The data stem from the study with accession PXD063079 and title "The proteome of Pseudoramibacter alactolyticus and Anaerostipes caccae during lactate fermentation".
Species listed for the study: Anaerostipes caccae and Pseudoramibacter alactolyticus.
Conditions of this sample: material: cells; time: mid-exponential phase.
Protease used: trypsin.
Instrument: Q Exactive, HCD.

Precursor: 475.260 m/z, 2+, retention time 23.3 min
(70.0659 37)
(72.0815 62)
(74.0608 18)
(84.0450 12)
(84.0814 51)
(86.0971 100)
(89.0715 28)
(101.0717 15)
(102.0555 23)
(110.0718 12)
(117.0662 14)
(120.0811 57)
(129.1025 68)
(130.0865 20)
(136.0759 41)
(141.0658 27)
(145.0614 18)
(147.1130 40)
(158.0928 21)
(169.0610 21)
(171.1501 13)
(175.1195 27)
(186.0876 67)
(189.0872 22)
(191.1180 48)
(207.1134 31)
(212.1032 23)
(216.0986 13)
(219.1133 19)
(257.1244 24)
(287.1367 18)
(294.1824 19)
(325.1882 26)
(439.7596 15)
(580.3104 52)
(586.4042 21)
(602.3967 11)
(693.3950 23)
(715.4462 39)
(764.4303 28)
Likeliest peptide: ANALTNAFK
P(correct): 99%
Also possible: none in contention
Elemental formula: C42H68N12O13
Bond coverage: 5 of 8
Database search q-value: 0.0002
From protein: Protein translocase subunit SecY (secY, B0MGV7)
Protein positions: 2-10
Neutral mass: 948.505 Da
Fragment assignments: 74.0608 -> imm. T, 84.0814 -> imm. K-NH3, 86.0971 -> imm. L/I, 120.0811 -> imm. F, 129.1025 -> y1-H2O, 130.0865 -> y1-NH3, 147.1130 -> y1, 158.0928 -> a2, 169.0610 -> b2-NH3, 186.0876 -> b2, 257.1244 -> b3, 287.1367 -> int TNA, 294.1824 -> y2, 580.3104 -> y5, 693.3950 -> y6, 764.4303 -> y7